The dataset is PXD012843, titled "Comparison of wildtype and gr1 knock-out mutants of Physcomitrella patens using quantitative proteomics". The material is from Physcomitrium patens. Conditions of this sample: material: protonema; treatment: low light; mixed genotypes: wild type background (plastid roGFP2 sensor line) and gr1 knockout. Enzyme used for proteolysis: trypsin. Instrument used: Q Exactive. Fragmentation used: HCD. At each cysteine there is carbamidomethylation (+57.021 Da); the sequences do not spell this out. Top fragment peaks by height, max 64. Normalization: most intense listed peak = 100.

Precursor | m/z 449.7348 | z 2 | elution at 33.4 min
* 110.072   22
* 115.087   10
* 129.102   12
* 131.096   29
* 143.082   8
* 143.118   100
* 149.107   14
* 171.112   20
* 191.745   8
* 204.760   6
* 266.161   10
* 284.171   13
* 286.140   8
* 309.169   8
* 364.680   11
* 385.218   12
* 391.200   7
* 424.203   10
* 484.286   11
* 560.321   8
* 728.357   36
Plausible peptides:
1) GLDEVTHK | 99%
Theoretical neutral mass: 897.4556 Da | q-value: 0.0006 | Protein's organism: Physcomitrium patens | Neutral mass: 897.455 Da | Order taken from the database: G1-L2, H7-K8
Labelled peaks: 110.072: Imm-H, 129.102: y_1-H2O, 143.118: a_2, 171.112: b_2, 266.161: y_2-H2O, 284.171: y_2, 286.140: b_3, 364.680: y_6++, 385.218: y_3, 484.286: y_4, 728.357: y_6